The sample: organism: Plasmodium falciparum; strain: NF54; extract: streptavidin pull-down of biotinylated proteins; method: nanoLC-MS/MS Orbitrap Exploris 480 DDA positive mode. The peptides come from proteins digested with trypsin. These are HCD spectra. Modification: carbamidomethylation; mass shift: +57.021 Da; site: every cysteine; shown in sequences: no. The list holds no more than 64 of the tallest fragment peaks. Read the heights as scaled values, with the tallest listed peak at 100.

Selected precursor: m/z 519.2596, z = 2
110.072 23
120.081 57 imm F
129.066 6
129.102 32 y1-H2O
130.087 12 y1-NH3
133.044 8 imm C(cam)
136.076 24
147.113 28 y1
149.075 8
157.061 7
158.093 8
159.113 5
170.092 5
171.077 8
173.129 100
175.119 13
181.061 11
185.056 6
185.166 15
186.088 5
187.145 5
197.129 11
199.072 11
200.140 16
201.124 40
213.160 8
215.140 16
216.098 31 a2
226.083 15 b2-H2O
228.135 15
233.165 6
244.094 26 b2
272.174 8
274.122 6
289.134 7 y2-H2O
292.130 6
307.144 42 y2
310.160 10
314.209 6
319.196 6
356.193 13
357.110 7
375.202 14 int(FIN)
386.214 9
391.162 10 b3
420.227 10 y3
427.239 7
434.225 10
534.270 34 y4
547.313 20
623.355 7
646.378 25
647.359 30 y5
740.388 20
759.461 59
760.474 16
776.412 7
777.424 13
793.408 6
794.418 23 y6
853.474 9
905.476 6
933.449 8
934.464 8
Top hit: NEFINICK
Confidence in the match: 99%
Mods: only the fixed ones; Bond coverage: 6 of 7; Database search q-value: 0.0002; Precursor neutral mass: 1036.505 Da